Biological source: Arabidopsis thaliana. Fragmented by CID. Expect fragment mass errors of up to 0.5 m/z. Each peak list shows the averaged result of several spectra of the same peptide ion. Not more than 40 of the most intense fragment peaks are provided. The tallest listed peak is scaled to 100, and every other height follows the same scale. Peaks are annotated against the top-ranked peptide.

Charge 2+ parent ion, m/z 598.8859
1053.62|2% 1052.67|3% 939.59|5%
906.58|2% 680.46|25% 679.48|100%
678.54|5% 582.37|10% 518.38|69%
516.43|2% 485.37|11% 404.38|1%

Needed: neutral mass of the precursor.
1195.757 Da, which is the difference m/z − 1.00728 multiplied by 2.

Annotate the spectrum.
- y(3), 485.37
- b(3), 518.38
- y(4), 582.37
- y(5), 679.48
- y(5) iso1, 680.46
- b(7), 906.58
- y(7), 939.59

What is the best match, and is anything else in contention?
{"(itraq4)-IFLPPPPK(itraq4)": 0.99}

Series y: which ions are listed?
y3, y4, y5 and y7.